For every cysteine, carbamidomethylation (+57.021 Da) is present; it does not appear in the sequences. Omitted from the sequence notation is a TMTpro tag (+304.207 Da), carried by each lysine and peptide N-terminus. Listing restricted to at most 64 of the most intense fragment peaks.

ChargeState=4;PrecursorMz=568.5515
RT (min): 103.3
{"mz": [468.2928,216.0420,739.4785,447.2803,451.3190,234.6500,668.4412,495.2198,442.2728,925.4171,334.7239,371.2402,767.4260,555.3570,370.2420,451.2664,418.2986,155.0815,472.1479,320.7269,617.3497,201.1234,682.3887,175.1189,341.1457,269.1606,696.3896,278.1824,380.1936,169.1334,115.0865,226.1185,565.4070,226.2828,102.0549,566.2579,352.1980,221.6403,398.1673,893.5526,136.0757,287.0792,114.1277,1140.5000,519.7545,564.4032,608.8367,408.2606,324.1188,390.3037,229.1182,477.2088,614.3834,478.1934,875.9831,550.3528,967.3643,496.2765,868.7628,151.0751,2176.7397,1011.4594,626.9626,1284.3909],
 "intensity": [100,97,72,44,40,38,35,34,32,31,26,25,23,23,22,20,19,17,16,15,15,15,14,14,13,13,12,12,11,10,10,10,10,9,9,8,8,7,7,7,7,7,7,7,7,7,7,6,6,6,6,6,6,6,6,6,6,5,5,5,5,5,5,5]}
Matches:
1) HLLAPGPQDIY[Phospho]DVPPVR - secure, 99%
Chemical formula: C95[13C]7H161N24[15N]2O30P
Calculated mass: 2270.1785 Da
Mass error: -0.7 ppm
Share of listed intensity explained: 72%
Bonds covered: 11 of 16
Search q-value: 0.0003
Organism: Homo sapiens
Observed mass: 2270.177 Da
Order not shown by the fragments: P5-G6, P7-D9, D12-V13, P15-V16
Fragment assignments: 136.0757 = imm. Y, 155.0815 = PG internal, 175.1189 = y1, 201.1234 = DI-CO internal, 216.0420 = imm. Y(ph), 221.6403 = b1++, 226.1185 = PQ internal, 229.1182 = DI internal, 234.6500 = y4++, 278.1824 = b2++, 334.7239 = b3++, 341.1457 = PQD internal, 370.2420 = b4++, 371.2402 = y3, 380.1936 = PGPQ internal, 398.1673 = GPQD internal, 442.2728 = b1, 447.2803 = b6++, 451.2664 = y4-NH3, 468.2928 = y4, 472.1479 = DIY[Phospho] internal, 495.2198 = PGPQD internal, 519.7545 = y8++, 555.3570 = b2, 608.8367 = b9-NH3++, 617.3497 = b9++, 668.4412 = b3, 682.3887 = y6, 739.4785 = b4, 893.5526 = b6, 925.4171 = y7

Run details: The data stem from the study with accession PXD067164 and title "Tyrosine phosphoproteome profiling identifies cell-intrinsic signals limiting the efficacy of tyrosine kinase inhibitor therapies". Organism of origin: Homo sapiens. Recorded for this sample: material: cultured cancer cells; medium: RPMI-1640 with 10% FBS; extract: phosphotyrosine peptide immunoprecipitation then Fe-NTA enrichment. Proteolysis: trypsin. Spectra were recorded on Orbitrap Exploris 480 using HCD fragmentation.